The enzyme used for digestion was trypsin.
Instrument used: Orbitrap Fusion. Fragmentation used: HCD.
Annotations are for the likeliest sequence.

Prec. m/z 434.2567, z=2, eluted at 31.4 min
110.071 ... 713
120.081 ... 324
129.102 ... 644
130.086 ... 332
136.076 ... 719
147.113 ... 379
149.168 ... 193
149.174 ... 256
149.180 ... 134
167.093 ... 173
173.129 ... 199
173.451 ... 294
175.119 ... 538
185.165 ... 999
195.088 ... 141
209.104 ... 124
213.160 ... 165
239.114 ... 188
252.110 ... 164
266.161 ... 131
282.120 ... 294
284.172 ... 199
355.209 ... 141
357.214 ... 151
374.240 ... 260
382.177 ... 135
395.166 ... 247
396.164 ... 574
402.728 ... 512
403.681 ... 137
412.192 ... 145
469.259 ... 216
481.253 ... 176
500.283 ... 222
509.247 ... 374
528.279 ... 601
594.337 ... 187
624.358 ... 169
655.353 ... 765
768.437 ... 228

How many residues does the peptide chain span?
It contains 8 residues.

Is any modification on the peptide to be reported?
Modifications to report: none.

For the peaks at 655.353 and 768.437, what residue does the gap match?
A gap of 113.084 fits leucine or isoleucine (L/I), residue mass 113.084.

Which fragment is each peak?
147.113 is y1 +K, 374.240 is y3 +NL, 655.353 is y6 +GSH, 768.437 is y7 +L, 213.160 is b2 +VL, 357.214 is b4 +GS, 129.102 is y1-18, 130.086 is y1-17, 185.165 is a2, 282.120 is int(GSH), 396.164 is int(GSHN), 110.071 is imm(H)

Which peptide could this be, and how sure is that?
- VLGSHNLK (confidence 0.99)

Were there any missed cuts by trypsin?
No missed cleavages.